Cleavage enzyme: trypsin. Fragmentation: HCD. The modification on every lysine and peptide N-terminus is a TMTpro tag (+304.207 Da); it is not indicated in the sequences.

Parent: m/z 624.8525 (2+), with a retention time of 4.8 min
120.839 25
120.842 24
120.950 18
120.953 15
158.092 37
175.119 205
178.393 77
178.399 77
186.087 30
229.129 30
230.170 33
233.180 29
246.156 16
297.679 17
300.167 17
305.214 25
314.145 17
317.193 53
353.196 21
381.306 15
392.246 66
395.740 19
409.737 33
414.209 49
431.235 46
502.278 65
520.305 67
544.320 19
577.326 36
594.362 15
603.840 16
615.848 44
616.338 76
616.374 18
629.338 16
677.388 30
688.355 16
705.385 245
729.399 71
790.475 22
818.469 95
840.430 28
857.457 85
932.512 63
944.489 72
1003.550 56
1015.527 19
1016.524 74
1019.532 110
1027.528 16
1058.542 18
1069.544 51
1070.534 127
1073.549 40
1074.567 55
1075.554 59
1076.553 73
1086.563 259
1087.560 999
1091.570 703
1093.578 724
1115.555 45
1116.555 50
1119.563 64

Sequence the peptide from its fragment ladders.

The precursor appears at m/z 624.8525 with charge 2+; its neutral mass is 1247.690 Da.

The y series goes from the C-terminus, and its starting value is water plus a proton (19.018):
y1 175.119: +156.101 = R
y2 246.156: +71.037 = A
y3 317.193: +71.037 = A
y4 431.235: +114.042 = N
y5 544.320: +113.085 = L/I
y7 729.399: +185.079 = possibly A + N, or G + Q (order not shown)
y8 857.457: +128.058 = Q
From the last y ion to the intact peptide (MH+): 391.24 = S with the terminal +304.21

b-ion series, N-terminus onward, starting at 1.007 (a proton):
b1 392.246: +391.239 = S with the terminal +304.21
b2 520.305: +128.059 = Q
b3 577.326: +57.021 = G
b4 705.385: +128.059 = Q
b5 818.469: +113.084 = L/I
b6 932.512: +114.043 = N
b7 1003.550: +71.038 = A
Last b ion to MH+ minus water: 227.14 = possibly A + R, or L/I + N, or Q + V (order not shown)

Answer: the peptide is SQGQINAAR, with calculated mass 1247.691 Da. These steps cannot tell L from I.

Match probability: 0.99
Assignments: 158.092 (y1-NH3) | 175.119 (y1) | 229.129 (y2-NH3) | 246.156 (y2) | 300.167 (y3-NH3) | 305.214 (cleaved tag) | 314.145 (QGQ internal) | 317.193 (y3) | 392.246 (b1) | 414.209 (y4-NH3) | 431.235 (y4) | 520.305 (b2) | 544.320 (y5) | 577.326 (b3) | 615.848 (prec-H2O(2+)) | 616.338 (prec-NH3(2+)) | 677.388 (a4) | 688.355 (b4-NH3) | 705.385 (b4) | 729.399 (y7) | 790.475 (a5) | 818.469 (b5) | 840.430 (y8-NH3) | 857.457 (y8) | 932.512 (b6) | 1003.550 (b7)